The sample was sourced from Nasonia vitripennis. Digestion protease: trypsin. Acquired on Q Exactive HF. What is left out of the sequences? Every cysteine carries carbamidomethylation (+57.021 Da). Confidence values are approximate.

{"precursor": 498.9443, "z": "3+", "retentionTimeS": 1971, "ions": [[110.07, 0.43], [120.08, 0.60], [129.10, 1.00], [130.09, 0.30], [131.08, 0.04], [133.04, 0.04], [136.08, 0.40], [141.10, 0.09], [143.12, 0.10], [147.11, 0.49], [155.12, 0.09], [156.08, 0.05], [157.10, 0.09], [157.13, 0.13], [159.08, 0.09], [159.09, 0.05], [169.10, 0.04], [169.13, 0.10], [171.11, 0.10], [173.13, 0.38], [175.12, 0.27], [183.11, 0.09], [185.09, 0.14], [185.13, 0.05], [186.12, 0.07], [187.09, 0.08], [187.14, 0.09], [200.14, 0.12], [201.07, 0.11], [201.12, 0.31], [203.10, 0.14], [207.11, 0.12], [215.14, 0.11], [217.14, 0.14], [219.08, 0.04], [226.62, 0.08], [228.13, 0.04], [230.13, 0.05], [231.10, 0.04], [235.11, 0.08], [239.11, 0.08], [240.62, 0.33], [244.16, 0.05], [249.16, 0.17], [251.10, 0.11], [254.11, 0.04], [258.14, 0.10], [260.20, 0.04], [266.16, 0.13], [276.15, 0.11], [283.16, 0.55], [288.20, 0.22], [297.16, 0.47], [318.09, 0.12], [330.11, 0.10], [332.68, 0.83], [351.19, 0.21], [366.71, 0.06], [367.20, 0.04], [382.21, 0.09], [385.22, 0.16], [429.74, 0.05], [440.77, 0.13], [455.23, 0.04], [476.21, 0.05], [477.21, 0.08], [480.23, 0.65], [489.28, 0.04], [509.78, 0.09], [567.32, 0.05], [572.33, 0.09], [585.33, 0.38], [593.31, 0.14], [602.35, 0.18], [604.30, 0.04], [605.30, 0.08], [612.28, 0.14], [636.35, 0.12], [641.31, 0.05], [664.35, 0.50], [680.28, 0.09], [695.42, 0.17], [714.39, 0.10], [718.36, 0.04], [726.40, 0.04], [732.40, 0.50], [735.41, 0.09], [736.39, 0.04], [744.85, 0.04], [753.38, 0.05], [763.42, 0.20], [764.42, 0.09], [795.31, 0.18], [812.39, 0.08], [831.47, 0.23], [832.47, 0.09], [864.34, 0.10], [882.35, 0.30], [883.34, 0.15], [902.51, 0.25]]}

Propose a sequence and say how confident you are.
RGHEIAVFSLTHK
P(correct): 0.99

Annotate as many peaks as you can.
y1 +K 147.11, y3 +TH 385.22, y5 +SL 585.33, y6 +F 732.40, y6++ 366.71, y7 +V 831.47, y8 +A 902.51, b3 +RGH 351.19, b4 +E 480.23, b4++ 240.62, b5 +I 593.31, b5++ 297.16, b6 +A 664.35, b6++ 332.68, b7 +V 763.42, b7++ 382.21, y1-H2O 129.10, y1-NH3 130.09, y2-H2O 266.16, y5-H2O 567.32, y6-H2O 714.39, int. AV-CO 143.12, int. IA-CO 157.13, int. AV 171.11, int. SL-CO 173.13, int. SL-H2O 183.11, int. IA 185.13, int. LT-CO 187.14, int. SL 201.12, int. FS-CO 207.11, int. LT 215.14, int. FS 235.11, int. TH 239.11, immonium H 110.07, immonium F 120.08

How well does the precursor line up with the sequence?
Error +0.5 ppm vs. calculated m/z 498.9440.

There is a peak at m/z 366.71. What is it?
At m/z 366.71: y6++, corresponding to the last 6 residues (FSLTHK), charge 2+.

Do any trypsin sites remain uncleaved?
1 in total, after R1.